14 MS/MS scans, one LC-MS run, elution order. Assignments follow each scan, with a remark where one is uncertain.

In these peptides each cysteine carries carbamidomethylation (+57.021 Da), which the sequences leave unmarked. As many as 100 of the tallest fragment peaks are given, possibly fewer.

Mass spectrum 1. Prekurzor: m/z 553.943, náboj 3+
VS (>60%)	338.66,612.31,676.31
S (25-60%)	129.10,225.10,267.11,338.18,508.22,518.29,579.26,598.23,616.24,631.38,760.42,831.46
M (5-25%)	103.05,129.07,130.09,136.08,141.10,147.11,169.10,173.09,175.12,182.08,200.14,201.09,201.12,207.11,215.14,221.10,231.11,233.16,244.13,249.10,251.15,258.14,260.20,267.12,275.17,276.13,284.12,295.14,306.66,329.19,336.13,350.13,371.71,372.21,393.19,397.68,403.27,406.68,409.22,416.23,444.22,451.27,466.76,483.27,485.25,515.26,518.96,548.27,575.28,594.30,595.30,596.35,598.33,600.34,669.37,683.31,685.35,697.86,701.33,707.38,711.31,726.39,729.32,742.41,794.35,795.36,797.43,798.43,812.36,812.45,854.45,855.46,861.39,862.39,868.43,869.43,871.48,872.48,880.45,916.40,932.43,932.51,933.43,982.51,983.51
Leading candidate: GAFISHIAGQPADM(+15.99)AR with an M+2 precursor
Assignment confidence: very high, 99%
Modifications: oxidation on M14; Protein match: 3-amino-5-hydroxybenzoic acid synthase family protein (SMUL_1930, A0AA86E021); Species: Sulfurospirillum multivorans
Peak identities: 129.07 = b2, 175.12 = y1, 276.13 = b3, 284.12 = int. PAD, 306.66 = y6-CH4SO++, 329.19 = y3-CH4SO, 338.18 = int. ISH, 338.66 = y6++, 393.19 = y3, 409.22 = int. SHIA, 444.22 = y4-CH4SO, 451.27 = int. ISHI, 485.25 = int. FISH, 508.22 = y4, 515.26 = y5-CH4SO, 579.26 = y5, 595.30 = b6-H2O, 612.31 = y6-CH4SO, 676.31 = y6, 726.39 = b7, 797.43 = b8, 798.43 = b8 isotope, 854.45 = b9, 855.46 = b9 isotope, 861.39 = y8, 862.39 = y8 isotope, 868.43 = y9-CH4SO, 869.43 = y9-CH4SO isotope, 932.43 = y9, 933.43 = y9 isotope, 982.51 = b10, 983.51 = b10 isotope

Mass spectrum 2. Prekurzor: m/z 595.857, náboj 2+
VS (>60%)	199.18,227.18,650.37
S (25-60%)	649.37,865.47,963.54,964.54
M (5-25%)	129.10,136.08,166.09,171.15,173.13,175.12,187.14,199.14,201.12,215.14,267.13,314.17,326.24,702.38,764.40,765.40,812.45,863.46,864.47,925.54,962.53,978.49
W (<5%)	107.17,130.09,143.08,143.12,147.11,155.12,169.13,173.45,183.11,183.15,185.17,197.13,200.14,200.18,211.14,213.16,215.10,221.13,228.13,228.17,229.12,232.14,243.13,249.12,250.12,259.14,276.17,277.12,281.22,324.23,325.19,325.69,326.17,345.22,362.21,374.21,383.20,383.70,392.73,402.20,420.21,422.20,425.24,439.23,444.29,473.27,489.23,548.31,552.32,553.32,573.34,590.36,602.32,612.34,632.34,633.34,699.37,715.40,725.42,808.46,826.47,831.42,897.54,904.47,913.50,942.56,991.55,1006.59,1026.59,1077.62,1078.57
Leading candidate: LIVVDPIYTR with an M+2 precursor
Assignment confidence: very high, 99%
Modifications: none; Protein match: Formate dehydrogenase, catalytic subunit alpha FdhA (fdhA3, A0AA86AQU3); Species: Sulfurospirillum multivorans
Peak identities: 136.08 = immonium Y, 175.12 = y1, 199.18 = a2, 227.18 = b2, 259.14 = y2-NH3, 276.17 = y2, 314.17 = int. VVD, 325.19 = y5++, 325.69 = y5++ isotope, 326.17 = int. DPI, 326.24 = b3, 374.21 = int. PIY, 422.20 = y3-NH3, 425.24 = int. VDPI, 439.23 = y3, 489.23 = int. DPIY, 552.32 = y4, 553.32 = y4 isotope, 632.34 = y5-NH3, 633.34 = y5-NH3 isotope, 649.37 = y5, 650.37 = y5 isotope, 764.40 = y6, 765.40 = y6 isotope, 863.46 = y7, 864.47 = y7 isotope, 865.47 = y7 2nd isotope, 962.53 = y8, 963.54 = y8 isotope, 964.54 = y8 2nd isotope

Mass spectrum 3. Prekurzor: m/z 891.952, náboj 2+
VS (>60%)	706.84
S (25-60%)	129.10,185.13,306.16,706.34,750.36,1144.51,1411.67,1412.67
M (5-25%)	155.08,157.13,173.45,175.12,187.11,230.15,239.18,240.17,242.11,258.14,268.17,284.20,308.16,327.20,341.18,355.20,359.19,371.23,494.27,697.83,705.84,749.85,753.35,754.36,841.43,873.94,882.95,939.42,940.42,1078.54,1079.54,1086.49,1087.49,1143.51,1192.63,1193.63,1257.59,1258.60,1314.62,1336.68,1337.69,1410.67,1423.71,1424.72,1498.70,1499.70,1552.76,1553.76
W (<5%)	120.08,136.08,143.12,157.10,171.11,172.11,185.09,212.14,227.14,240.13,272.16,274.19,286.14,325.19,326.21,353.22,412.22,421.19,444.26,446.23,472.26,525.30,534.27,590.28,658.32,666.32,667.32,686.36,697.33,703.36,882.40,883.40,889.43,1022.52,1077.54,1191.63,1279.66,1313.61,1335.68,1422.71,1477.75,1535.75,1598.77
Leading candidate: IAVSPGIGFGESGDGYVR with an M+2 precursor
Assignment confidence: very high, 99%
Modifications: none; Protein match: Aspartate aminotransferase (SMUL_0229, A0AA86AIW2); Species: Sulfurospirillum multivorans
Peak identities: 120.08 = immonium F, 136.08 = immonium Y, 157.13 = a2, 175.12 = y1, 185.13 = b2, 240.13 = int. AVS-H2O, 242.11 = int. SPG, 258.14 = int. AVS, 268.17 = int. PGI, 274.19 = y2, 284.20 = b3, 325.19 = int. PGIG, 341.18 = int. VSPG, 353.22 = b4-H2O, 355.20 = int. AVSP, 371.23 = b4, 472.26 = int. PGIGF, 494.27 = y4, 525.30 = b6, 666.32 = y6, 667.32 = y6 isotope, 705.84 = y14++, 706.34 = y14++ isotope, 706.84 = y14++ 2nd isotope, 753.35 = y7, 754.36 = y7 isotope, 882.40 = y8, 883.40 = y8 isotope, 939.42 = y9, 940.42 = y9 isotope, 1086.49 = y10, 1087.49 = y10 isotope, 1143.51 = y11, 1144.51 = y11 isotope, 1313.61 = y13, 1314.62 = y13 isotope, 1410.67 = y14, 1411.67 = y14 isotope, 1412.67 = y14 2nd isotope

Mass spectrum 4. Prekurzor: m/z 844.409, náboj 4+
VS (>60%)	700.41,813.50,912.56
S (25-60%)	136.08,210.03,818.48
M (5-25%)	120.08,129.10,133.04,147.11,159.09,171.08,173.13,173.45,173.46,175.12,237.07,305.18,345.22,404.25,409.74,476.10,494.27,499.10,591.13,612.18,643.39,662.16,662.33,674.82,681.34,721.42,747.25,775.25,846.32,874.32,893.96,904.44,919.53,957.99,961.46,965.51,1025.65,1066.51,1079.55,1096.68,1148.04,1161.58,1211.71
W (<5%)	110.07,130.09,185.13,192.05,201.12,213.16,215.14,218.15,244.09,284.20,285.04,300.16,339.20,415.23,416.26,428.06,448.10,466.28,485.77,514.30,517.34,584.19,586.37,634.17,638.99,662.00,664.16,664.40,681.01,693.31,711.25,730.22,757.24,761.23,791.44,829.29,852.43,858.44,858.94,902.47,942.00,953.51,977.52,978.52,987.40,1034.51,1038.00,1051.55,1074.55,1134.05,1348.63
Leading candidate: DKLHPLQVSWM(+15.99)VHGAAQCGYCTPGFIVSAK with an M+1 precursor
Assignment confidence: low, 55%
Could also be: DKLHPLQVSW(+15.99)MVHGAAQCGYCTPGFIVSAK with an M+1 precursor (very low, 15%); DKLHPLQVSWMVH(+15.99)GAAQCGYCTPGFIVSAK with an M+1 precursor (very low, 15%)
Protein match: Aldehyde oxidoreductase (SMUL_2101, A0AA86AMD8); Species: Sulfurospirillum multivorans
Peak identities, taking the likeliest candidate: 110.07 = immonium H, 120.08 = immonium F, 129.10 = y1-H2O, 130.09 = y1-NH3, 133.04 = immonium C(cam), 136.08 = immonium Y, 147.11 = y1, 159.09 = immonium W, 201.12 = y2-NH3, 218.15 = y2, 305.18 = y3, 339.20 = b3-H2O, 404.25 = y4, 409.74 = y8++, 415.23 = int. PGFI, 466.28 = b8++, 494.27 = b4, 514.30 = int. PGFIV, 517.34 = y5, 638.99 = b17+++, 664.40 = y6, 721.42 = y7, 818.48 = y8, 858.44 = b15++, 858.94 = b15++ isotope, 893.96 = b16++, 919.53 = y9, 957.99 = b17++, 1038.00 = b18++, 1066.51 = b19++, 1079.55 = y10, 1148.04 = b20++

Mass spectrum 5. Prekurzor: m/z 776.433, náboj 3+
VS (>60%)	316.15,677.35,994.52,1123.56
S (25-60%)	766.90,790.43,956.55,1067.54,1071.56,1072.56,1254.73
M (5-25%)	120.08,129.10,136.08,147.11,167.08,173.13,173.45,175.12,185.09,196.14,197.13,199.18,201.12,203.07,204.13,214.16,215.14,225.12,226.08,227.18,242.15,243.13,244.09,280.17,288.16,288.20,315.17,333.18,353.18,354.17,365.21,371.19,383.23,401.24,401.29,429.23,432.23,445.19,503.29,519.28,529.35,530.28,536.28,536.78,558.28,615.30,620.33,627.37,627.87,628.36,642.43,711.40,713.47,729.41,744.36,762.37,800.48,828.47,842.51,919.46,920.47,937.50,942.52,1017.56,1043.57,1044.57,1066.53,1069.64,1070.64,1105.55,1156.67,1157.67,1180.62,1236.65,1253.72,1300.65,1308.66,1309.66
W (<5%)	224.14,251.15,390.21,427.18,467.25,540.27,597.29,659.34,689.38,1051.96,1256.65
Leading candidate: RFQPVTVNEPSINEALQILR with an M+3 precursor
Assignment confidence: very high, 99%
Modifications: none
Peak identities: 120.08 = immonium F, 175.12 = y1, 288.20 = y2, 315.17 = int. TVN, 365.21 = b6++, 401.29 = y3, 432.23 = b3, 529.35 = y4, 536.28 = b9++, 536.78 = b9++ isotope, 627.37 = y11++, 627.87 = y11++ isotope, 628.36 = b5, 642.43 = y5, 711.40 = b6-H2O, 713.47 = y6, 729.41 = b6, 800.48 = a7, 828.47 = b7, 842.51 = y7, 942.52 = b8, 956.55 = y8, 1043.57 = a9, 1044.57 = a9 isotope, 1069.64 = y9, 1070.64 = y9 isotope, 1071.56 = b9, 1072.56 = b9 isotope, 1156.67 = y10, 1157.67 = y10 isotope, 1253.72 = y11, 1254.73 = y11 isotope

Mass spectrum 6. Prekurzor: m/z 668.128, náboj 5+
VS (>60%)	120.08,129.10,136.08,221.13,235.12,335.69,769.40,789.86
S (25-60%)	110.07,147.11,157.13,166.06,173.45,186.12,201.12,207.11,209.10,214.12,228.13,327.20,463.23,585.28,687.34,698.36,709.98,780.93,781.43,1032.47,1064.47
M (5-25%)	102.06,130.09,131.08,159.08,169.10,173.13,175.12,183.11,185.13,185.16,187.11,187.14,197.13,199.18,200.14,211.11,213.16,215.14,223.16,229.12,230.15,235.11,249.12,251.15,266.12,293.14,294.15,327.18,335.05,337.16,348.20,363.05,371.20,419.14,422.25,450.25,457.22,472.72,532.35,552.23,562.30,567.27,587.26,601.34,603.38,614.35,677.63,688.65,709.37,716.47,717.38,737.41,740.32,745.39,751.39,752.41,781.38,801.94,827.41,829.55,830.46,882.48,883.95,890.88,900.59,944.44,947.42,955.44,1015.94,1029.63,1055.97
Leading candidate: TFAHQIALNVIPHIDVFMDNDYTKEEM(+15.99)K with an M+1 precursor
Assignment confidence: high, 95%
Modifications: oxidation on M27; Protein match: Aspartate-semialdehyde dehydrogenase (asd, A0AA86ALF7); Species: Sulfurospirillum multivorans
Peak identities: 102.06 = immonium E, 110.07 = immonium H, 120.08 = immonium F, 129.10 = y1-H2O, 130.09 = y1-NH3, 136.08 = immonium Y, 147.11 = y1, 221.13 = a2, 230.15 = y2-CH4SO, 249.12 = b2, 293.14 = b5++, 294.15 = y2, 327.20 = int. LNV, 337.16 = int. AHQ, 348.20 = int. IPH, 450.25 = int. AHQI, 457.22 = b4, 463.23 = int. PHID, 472.72 = y7++, 552.23 = y4, 562.30 = int. PHIDV, 567.27 = b5-H2O, 585.28 = b5, 587.26 = y9++, 677.63 = y16+++, 698.36 = b6, 709.37 = int. PHIDVF, 709.98 = y17+++, 717.38 = y6-CH4SO, 751.39 = b7-H2O, 769.40 = b7, 781.38 = y6, 882.48 = b8, 890.88 = y14++, 944.44 = y7, 947.42 = y15++, 1015.94 = y16++, 1032.47 = y17-CH4SO++, 1064.47 = y17++

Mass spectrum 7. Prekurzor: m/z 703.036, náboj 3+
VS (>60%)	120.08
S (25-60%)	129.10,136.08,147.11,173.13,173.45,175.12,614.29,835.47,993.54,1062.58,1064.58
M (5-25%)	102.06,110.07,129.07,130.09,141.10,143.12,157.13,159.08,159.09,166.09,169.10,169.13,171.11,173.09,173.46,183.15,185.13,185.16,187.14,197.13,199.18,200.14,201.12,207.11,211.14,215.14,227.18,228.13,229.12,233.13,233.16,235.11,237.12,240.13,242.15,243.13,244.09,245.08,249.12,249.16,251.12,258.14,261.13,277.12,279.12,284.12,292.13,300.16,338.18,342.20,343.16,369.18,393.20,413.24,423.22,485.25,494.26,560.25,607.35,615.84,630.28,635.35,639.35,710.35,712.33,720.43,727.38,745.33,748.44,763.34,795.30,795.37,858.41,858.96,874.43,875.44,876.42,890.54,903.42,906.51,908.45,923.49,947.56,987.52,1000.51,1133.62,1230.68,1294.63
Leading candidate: GAGSGFTGGALPAN(+0.98)GGIILAFEK with an M+1 precursor
Assignment confidence: high, 90%
Modifications: deamidation on N14
Peak identities: 102.06 = immonium E, 120.08 = immonium F, 129.07 = b2, 129.10 = y1-H2O, 130.09 = y1-NH3, 147.11 = y1, 228.13 = int. GGI, 242.15 = int. GAL, 244.09 = int. AN(+0.98)G, 258.14 = y2-H2O, 284.12 = int. PAN(+0.98), 292.13 = int. SGF, 343.16 = int. N(+0.98)GGI, 423.22 = y3, 494.26 = y4, 560.25 = b7-H2O, 607.35 = y5, 615.84 = y12++, 720.43 = y6, 745.33 = b10-H2O, 763.34 = b10, 858.41 = b11-H2O, 876.42 = b11, 890.54 = y8, 947.56 = y9, 1062.58 = y10, 1133.62 = y11, 1230.68 = y12

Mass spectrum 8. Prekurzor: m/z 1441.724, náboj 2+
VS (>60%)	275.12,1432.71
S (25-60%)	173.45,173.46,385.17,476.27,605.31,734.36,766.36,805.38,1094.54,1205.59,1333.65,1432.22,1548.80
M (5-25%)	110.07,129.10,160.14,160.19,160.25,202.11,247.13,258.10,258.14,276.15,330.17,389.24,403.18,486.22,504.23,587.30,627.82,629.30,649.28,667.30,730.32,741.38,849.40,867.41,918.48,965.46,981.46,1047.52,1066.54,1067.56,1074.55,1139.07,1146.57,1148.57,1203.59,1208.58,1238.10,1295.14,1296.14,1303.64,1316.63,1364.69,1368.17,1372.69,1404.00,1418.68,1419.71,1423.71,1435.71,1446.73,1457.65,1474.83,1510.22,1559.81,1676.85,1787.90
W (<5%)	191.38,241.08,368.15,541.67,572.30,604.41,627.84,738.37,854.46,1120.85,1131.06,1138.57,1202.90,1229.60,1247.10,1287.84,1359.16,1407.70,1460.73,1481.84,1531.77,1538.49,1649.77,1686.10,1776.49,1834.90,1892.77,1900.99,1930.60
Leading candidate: HHQTYVTNLNNLIQGTELAEESLEK with an M+1 precursor
Assignment confidence: very high, 99%
Modifications: none; Protein match: Superoxide dismutase (sodB, A0AA86AJV3); Species: Sulfurospirillum multivorans
Peak identities: 110.07 = immonium H, 129.10 = y1-H2O, 247.13 = a2, 258.14 = y2-H2O, 275.12 = b2, 276.15 = y2, 330.17 = int. ESL, 385.17 = b3-H2O, 389.24 = y3, 403.18 = b3, 476.27 = y4, 486.22 = b4-H2O, 504.23 = b4, 587.30 = y5-H2O, 605.31 = y5, 649.28 = b5-H2O, 667.30 = b5, 734.36 = y6, 738.37 = a6, 766.36 = b6, 849.40 = b7-H2O, 867.41 = b7, 918.48 = y8, 981.46 = b8, 1047.52 = y9, 1066.54 = a9, 1074.55 = b19++, 1094.54 = b9, 1139.07 = b20++, 1148.57 = y10, 1203.59 = b21++, 1205.59 = y11, 1208.58 = b10, 1238.10 = b22-H2O++, 1247.10 = b22++, 1295.14 = b23-NH3++, 1303.64 = b23++, 1316.63 = y12-NH3, 1333.65 = y12, 1359.16 = b24-H2O++, 1368.17 = b24++, 1372.69 = y24++, 1418.68 = b12-NH3, 1432.22 = p-H2O++, 1432.71 = p-NH3++, 1435.71 = b12, 1446.73 = y13, 1531.77 = b13-NH3, 1548.80 = b13, 1559.81 = y14, 1676.85 = b14, 1787.90 = y16, 1900.99 = y17

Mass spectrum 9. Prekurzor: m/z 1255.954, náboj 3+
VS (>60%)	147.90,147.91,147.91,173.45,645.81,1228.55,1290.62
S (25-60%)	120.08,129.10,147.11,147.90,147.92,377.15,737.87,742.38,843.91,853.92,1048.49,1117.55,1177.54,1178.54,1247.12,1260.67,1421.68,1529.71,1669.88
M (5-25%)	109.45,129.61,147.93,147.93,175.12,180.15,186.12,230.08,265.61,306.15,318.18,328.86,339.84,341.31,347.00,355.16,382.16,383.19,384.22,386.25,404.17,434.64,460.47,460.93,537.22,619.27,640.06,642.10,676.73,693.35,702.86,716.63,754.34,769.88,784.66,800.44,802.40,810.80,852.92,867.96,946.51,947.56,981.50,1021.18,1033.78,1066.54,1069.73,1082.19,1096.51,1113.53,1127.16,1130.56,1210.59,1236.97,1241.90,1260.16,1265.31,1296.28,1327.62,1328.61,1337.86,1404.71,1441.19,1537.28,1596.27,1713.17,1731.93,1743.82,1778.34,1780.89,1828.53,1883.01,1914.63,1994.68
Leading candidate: NDFLDKDSIEILAETFGINVTTVNDQEAFDYVK with an M+2 precursor
Assignment confidence: moderate, 80%
Could also be: NDFLDKDSIEILAETFGIN(+0.98)VTTVNDQEAFDYVK with an M+1 precursor (very low, 10%)
Peak identities, taking the likeliest candidate: 120.08 = immonium F, 129.10 = y1-H2O, 147.11 = y1, 230.08 = b2, 306.15 = int. TFG, 318.18 = int. FGI, 377.15 = b3, 384.22 = int. GINV, 645.81 = b11++, 693.35 = b12-H2O++, 737.87 = b13++, 742.38 = y6, 802.40 = b14++, 843.91 = b15-H2O++, 852.92 = b15++, 1048.49 = b9, 1177.54 = b10, 1178.54 = b10 isotope, 1210.59 = b22-NH3++, 1228.55 = y10, 1290.62 = b11, 1327.62 = y11, 1529.71 = y13

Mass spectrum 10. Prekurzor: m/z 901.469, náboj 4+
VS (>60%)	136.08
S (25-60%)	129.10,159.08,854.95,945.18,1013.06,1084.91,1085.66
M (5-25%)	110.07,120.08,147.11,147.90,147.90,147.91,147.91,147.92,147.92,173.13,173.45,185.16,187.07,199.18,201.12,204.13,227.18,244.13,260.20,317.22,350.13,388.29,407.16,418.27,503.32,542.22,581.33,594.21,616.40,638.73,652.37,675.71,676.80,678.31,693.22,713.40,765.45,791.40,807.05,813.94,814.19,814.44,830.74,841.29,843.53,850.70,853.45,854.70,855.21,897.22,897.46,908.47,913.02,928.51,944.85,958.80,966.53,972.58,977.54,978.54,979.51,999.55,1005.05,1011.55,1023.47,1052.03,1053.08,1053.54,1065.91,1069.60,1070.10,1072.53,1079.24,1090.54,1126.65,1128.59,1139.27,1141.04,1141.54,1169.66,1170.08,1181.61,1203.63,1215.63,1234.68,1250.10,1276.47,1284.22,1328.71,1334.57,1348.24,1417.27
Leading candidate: DAYGYTVHEVESLIAENKFNHVLENLIDKLK with an M+1 precursor
Assignment confidence: very high, 99%
Modifications: none; Protein match: Phosphate acetyltransferase (pta, A0AA86DY27); Species: Sulfurospirillum multivorans
Peak identities: 110.07 = immonium H, 120.08 = immonium F, 129.10 = y1-H2O, 136.08 = immonium Y, 147.11 = y1, 159.08 = a2, 187.07 = b2, 260.20 = y2, 350.13 = b3, 388.29 = y3, 407.16 = b4, 503.32 = y4, 616.40 = y5, 675.71 = y17+++, 713.40 = y18+++, 813.94 = y28++++, 814.19 = y28++++ isotope, 814.44 = y28++++ 2nd isotope, 843.53 = y7, 854.70 = y29++++, 854.95 = y29++++ isotope, 855.21 = y29++++ 2nd isotope, 913.02 = y15++, 944.85 = y24+++, 945.18 = y24+++ isotope, 972.58 = y8, 977.54 = y16++, 1011.55 = y26+++, 1013.06 = y17++, 1065.91 = y27+++, 1069.60 = y18++, 1070.10 = y18++ isotope, 1084.91 = y28+++, 1085.66 = y9, 1139.27 = y29+++, 1141.04 = b20++, 1141.54 = b20++ isotope, 1169.66 = y20++, 1250.10 = b22-H2O++, 1348.24 = y23++

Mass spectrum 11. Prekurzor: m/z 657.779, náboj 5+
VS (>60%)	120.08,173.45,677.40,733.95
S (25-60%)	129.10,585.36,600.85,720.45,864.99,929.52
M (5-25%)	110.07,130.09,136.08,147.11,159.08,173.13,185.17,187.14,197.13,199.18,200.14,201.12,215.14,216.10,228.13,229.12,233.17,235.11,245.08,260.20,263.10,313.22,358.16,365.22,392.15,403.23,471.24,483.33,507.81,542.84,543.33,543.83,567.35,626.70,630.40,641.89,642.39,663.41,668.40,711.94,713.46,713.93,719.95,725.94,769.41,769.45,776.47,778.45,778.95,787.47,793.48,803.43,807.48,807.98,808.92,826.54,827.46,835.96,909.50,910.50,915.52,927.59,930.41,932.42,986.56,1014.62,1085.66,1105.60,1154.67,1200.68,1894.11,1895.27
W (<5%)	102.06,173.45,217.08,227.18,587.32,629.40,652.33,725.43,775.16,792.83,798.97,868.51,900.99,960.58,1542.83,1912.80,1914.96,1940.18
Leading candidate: KALGLFANLRPTAIFDELLDASTLKPEVLK with an M+1 precursor
Assignment confidence: very high, 99%
Modifications: none; Protein match: 3-isopropylmalate dehydrogenase (leuB, A0AA86AN23); Species: Sulfurospirillum multivorans
Peak identities: 102.06 = immonium E, 120.08 = immonium F, 129.10 = y1-H2O, 130.09 = y1-NH3, 147.11 = y1, 159.08 = int. AS, 187.14 = int. TL-CO, 197.13 = int. TL-H2O, 199.18 = int. LL-CO, 200.14 = b2, 201.12 = int. LD-CO, 215.14 = int. TL, 217.08 = int. DE-CO, 227.18 = int. LL, 228.13 = int. NL, 229.12 = int. LD, 233.17 = b5-H2O++, 235.11 = int. FD-CO, 245.08 = int. DE, 260.20 = y2, 263.10 = int. FD, 313.22 = b3, 358.16 = int. DEL, 392.15 = int. FDE, 471.24 = int. DELL, 483.33 = b5, 507.81 = y9++, 542.84 = b10++, 543.33 = y10++, 543.83 = y10++ isotope, 567.35 = y5-H2O, 585.36 = y5, 600.85 = y11++, 630.40 = b6, 641.89 = b12++, 642.39 = b12++ isotope, 668.40 = b13-H2O++, 677.40 = b13++, 713.46 = y6, 713.93 = y13++, 725.43 = b14-NH3++, 725.94 = b14-NH3++ isotope, 733.95 = b14++, 769.45 = y14-H2O++, 778.45 = y14++, 778.95 = y14++ isotope, 798.97 = b15-NH3++, 807.48 = b15++, 807.98 = b15++ isotope, 826.54 = y7, 835.96 = y15++, 864.99 = b16++, 900.99 = y16-NH3++, 909.50 = y16++, 927.59 = y8, 929.52 = b17++, 1014.62 = y9, 1085.66 = y10, 1200.68 = y11

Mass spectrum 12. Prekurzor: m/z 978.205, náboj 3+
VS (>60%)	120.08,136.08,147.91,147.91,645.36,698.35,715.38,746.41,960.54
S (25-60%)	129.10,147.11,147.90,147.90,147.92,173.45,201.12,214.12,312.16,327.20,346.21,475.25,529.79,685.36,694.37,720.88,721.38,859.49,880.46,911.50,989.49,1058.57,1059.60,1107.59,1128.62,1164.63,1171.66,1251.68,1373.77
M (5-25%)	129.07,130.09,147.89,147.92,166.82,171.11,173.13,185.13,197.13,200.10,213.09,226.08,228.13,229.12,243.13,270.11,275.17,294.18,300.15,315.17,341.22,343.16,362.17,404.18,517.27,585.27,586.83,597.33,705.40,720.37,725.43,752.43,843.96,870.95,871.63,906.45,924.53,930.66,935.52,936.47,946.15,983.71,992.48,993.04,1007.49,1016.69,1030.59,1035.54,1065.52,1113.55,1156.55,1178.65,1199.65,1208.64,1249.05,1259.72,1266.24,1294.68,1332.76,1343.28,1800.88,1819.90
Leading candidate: QLVM(+15.99)NLPVFIDTAVNSLVTITGLEAQK with an M+2 precursor
Assignment confidence: very high, 99%
Modifications: oxidation on M4; Protein match: Chemotaxis phosphatase CheX-like domain-containing protein (SMUL_0672, A0AA86AK00); Species: Sulfurospirillum multivorans
Peak identities: 120.08 = immonium F, 129.10 = y1-H2O, 130.09 = y1-NH3, 147.11 = y1, 275.17 = y2, 300.15 = int. GLE, 315.17 = int. NSL, 341.22 = b3, 346.21 = y3, 475.25 = y4, 585.27 = b5-NH3, 645.36 = y6, 698.35 = b6-NH3, 715.38 = b6, 746.41 = y7, 859.49 = y8, 911.50 = b8, 960.54 = y9, 1058.57 = b9, 1059.60 = y10, 1171.66 = b10, 1259.72 = y12, 1373.77 = y13

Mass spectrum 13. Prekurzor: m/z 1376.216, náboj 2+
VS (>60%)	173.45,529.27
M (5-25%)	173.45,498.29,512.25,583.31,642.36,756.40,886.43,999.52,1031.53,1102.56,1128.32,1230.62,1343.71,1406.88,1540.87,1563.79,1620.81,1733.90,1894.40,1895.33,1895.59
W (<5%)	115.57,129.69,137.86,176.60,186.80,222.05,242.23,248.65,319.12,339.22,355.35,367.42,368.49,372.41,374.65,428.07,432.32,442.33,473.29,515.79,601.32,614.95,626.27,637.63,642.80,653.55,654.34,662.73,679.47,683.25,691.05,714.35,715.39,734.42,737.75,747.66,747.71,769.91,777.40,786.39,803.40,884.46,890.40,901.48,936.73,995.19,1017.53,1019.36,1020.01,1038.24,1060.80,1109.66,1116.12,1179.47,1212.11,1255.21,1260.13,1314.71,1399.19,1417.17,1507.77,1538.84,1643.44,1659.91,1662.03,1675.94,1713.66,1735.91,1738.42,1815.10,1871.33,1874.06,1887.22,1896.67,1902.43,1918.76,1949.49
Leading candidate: TTVLDAMATLLGGYLQAFQNIPAGER with an M+1 precursor
Assignment confidence: very high, 99%
Modifications: none; Protein match: ATP binding protein (SMUL_2548, A0AA86AMX1); Species: Sulfurospirillum multivorans
Peak identities: 512.25 = y5-NH3, 529.27 = y5, 583.31 = b6-H2O, 601.32 = b6, 642.36 = y6, 714.35 = b7-H2O, 756.40 = y7, 803.40 = b8, 884.46 = y8, 886.43 = b9-H2O, 999.52 = b10-H2O, 1017.53 = b10, 1031.53 = y9, 1102.56 = y10, 1230.62 = y11, 1343.71 = y12, 1563.79 = y14, 1620.81 = y15, 1733.90 = y16

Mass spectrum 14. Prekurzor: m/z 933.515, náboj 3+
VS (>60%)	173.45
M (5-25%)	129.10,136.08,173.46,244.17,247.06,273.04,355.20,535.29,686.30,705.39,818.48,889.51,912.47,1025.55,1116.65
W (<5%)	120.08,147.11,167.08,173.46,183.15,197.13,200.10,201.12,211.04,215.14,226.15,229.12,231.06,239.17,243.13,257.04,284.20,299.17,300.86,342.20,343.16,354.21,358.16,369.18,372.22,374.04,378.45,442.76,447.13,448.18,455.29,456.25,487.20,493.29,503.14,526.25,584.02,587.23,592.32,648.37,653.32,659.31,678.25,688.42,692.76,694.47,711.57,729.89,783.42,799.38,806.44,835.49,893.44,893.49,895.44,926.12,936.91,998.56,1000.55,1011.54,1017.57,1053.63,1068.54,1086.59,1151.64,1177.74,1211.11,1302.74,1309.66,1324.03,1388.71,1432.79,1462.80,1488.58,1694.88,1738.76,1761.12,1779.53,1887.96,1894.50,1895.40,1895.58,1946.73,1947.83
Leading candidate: IENDDVLLILDLESVVQALGIYQPK with an M+1 precursor
Assignment confidence: very high, 99%
Modifications: none; Protein match: Chemotaxis protein CheV (cheV, A0AA86E1B3); Species: Sulfurospirillum multivorans
Peak identities: 129.10 = y1-H2O, 136.08 = immonium Y, 147.11 = y1, 215.14 = a2, 226.15 = y2-H2O, 243.13 = b2, 244.17 = y2, 284.20 = int. LGI, 299.17 = int. VQA, 342.20 = int. ILD, 354.21 = y3-H2O, 355.20 = y3-NH3, 358.16 = int. DLE, 372.22 = y3, 455.29 = int. LILD, 535.29 = y4, 587.23 = b5, 648.37 = y5, 686.30 = b6, 705.39 = y6, 799.38 = b7, 818.48 = y7, 889.51 = y8, 895.44 = b8-NH3, 912.47 = b8, 1000.55 = y9-NH3, 1017.57 = y9, 1025.55 = b9, 1116.65 = y10, 1302.74 = y12

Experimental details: Organisms in this study: Sulfurospirillum multivorans and Sulfurospirillum cavolei NBRC 109482. Proteomics of Sulfurospirillum multivorans and Sulfurospirillum cavolei to study fermentative hydrogen production. Cells were grown on pyruvate alone (fermentation) or pyruvate with fumarate as electron acceptor (respiration), and their proteomes were compared to identify the hydrogenase and enzymes involved in fermentation. The peptides come from proteins digested with trypsin. Tandem mass spectra were obtained on Orbitrap Fusion by means of HCD fragmentation.